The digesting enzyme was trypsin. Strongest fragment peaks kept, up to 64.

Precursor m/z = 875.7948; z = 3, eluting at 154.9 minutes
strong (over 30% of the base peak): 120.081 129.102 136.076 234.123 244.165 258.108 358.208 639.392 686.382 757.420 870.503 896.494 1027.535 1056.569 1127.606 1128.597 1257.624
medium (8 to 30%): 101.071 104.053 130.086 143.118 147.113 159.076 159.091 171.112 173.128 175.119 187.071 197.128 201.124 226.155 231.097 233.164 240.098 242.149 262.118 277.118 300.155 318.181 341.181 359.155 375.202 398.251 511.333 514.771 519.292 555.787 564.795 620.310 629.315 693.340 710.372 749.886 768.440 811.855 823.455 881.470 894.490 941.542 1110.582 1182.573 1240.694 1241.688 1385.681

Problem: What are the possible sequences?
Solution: RLQIQEQMTEQIADAIANTINPK
ID confidence: near certain, 99%
Next best: none

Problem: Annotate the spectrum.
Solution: Q immonium at 101.071 | M immonium at 104.053 | y1-18 at 129.102 | y1-17 at 130.086 | y1 at 147.113 | AD-28 internal at 159.076 | AD internal at 187.071 | y2-18 at 226.155 | TE internal at 231.097 | QE-18 internal at 240.098 | LQ internal at 242.149 | y2 at 244.165 | QE internal at 258.108 | IAD internal at 300.155 | y3-17 at 341.181 | y3 at 358.208 | TEQ internal at 359.155 | b3 at 398.251 | b4 at 511.333 | b9-18^2 at 555.787 | b9^2 at 564.795 | b10-18^2 at 620.310 | b10^2 at 629.315 | b5 at 639.392 | y6 at 686.382 | b11^2 at 693.340 | b12^2 at 749.886 | y7 at 757.420 | b6 at 768.440 | y8 at 870.503 | b7 at 896.494 | y9 at 941.542 | b8 at 1027.535 | y10 at 1056.569 | y11 at 1127.606 | y12 at 1240.694 | y12 M+1 at 1241.688 | b10 at 1257.624 | b11 at 1385.681

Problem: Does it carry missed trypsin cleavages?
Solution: Uncut after R1; total 1.

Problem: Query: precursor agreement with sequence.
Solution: Using the theoretical m/z of 875.7937, one obtains an error of +1.3 ppm.